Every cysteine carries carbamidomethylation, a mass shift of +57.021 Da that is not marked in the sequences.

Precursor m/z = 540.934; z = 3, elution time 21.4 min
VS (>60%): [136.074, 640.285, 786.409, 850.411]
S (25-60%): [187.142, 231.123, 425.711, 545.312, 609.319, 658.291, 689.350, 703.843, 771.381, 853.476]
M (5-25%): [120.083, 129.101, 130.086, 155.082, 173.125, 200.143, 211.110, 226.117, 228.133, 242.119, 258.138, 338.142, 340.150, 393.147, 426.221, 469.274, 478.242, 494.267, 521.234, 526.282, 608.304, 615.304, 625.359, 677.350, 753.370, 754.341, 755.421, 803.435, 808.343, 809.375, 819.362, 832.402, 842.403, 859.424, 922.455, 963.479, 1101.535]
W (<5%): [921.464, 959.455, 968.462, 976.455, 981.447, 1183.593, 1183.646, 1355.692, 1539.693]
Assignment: YNDKHIPGSPFM[+15.9949]AK (0.90)
Elemental formula: C73H109N19O21S
Theoretical neutral mass: 1619.7766 Da
Backbone bonds with an ion: 5 of 13
Order taken from the database: Y1-D3, G8-K14
Interpreted peaks: 753.370 = y7, 850.411 = y8, 425.711 = y8 2+, 963.479 = y9, 393.147 = b3, 521.234 = b4, 658.291 = b5, 771.381 = b6, 129.101 = y1-H2O, 130.086 = y1-NH3, 545.312 = y5-CH4SO, 786.409 = y8-CH4SO, 832.402 = y8-H2O, 640.285 = b5-H2O, 754.341 = b6-NH3, 155.082 = internal PG, 120.083 = Imm-F, 136.074 = Imm-Y

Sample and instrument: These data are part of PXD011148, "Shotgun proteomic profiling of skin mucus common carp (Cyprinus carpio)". The origin of the sample is Cyprinus carpio. The sample: material: skin mucus; treatment: Ichthyophthirius multifiliis exposure by cohabitation; time: 9 days post-exposure; group: exposed 9 days. The sample was digested using trypsin. The instrument was TripleTOF 5600.